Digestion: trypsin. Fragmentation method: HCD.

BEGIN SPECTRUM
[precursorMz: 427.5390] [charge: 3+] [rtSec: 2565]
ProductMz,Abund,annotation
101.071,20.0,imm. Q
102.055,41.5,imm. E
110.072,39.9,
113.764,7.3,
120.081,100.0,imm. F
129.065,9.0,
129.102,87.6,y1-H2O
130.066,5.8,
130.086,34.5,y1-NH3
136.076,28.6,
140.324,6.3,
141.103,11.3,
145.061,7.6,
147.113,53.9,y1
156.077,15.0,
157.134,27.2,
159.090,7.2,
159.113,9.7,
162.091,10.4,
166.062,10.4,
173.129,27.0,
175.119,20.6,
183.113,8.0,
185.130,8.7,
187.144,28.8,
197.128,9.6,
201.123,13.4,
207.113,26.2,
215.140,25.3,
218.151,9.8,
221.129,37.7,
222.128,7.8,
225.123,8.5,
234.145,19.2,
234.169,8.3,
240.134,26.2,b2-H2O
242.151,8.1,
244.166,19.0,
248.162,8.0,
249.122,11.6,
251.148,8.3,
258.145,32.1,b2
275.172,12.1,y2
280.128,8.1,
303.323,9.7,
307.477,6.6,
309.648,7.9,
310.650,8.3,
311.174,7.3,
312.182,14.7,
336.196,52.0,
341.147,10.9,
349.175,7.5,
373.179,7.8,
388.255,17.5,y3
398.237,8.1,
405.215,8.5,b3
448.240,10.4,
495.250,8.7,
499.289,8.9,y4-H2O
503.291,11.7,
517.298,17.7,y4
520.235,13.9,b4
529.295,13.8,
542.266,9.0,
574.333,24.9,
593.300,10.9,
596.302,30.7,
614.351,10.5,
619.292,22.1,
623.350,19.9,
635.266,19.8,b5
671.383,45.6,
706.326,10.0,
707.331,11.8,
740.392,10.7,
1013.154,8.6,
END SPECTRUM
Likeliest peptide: KEFDDEELQK (confidence 0.99)
Modified residues: none; Formula: C55H85N13O22; Calculated monoisotopic mass: 1279.5932 Da; Mass error: +1.5 ppm; Intensity explained: 35%; Backbone bonds with an ion: 8 of 9; Measured neutral mass: 1279.595 Da; Stretches of unproven order: K1-E2